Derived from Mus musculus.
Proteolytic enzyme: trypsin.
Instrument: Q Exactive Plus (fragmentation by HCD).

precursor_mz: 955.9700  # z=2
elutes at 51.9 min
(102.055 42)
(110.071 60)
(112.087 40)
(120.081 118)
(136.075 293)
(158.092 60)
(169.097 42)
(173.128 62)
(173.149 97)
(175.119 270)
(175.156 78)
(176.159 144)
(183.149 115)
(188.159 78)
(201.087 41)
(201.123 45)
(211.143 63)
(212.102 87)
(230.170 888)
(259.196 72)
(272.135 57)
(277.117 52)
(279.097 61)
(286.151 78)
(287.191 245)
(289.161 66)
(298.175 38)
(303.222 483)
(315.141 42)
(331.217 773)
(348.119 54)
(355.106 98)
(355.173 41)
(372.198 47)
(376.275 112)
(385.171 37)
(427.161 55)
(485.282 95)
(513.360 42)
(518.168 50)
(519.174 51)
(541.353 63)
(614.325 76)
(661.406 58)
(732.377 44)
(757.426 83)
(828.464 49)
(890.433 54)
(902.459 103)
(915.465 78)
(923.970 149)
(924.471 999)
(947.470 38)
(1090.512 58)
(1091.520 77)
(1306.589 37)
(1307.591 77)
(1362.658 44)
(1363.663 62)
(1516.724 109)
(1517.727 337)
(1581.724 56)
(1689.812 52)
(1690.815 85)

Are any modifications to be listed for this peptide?
Yes, as follows: a TMT 6/10/11-plex tag on the N-terminus and oxidation on M12.

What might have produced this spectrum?
(tmt)-TPLSEAEFEEIM(ox)NR (prob. 99%)

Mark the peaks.
230.170 [intact tag], 331.217 [b(1)], 303.222 [a(1)], 175.119 [y(1)], 923.970 [prec-CH4SO(2+)], 120.081 [F immonium], 1516.724 [y(13)-CH4SO], 485.282 [y(4)-CH4SO], 757.426 [b(5)], 1091.520 [y(9)-CH4SO isotope], 614.325 [y(5)-CH4SO], 289.161 [y(2)], 541.353 [b(3)], 1363.663 [b(10) isotope], 158.092 [y(1)-NH3], 1090.512 [y(9)-CH4SO], 272.135 [y(2)-NH3], 890.433 [y(7)-CH4SO], 828.464 [b(6)], 372.198 [y(3)-CH4SO], 1362.658 [b(10)], 102.055 [E immonium], 513.360 [a(3)], 112.087 [R-NH3 immonium], 298.175 [internal PLS], 1306.589 [y(11)-CH4SO]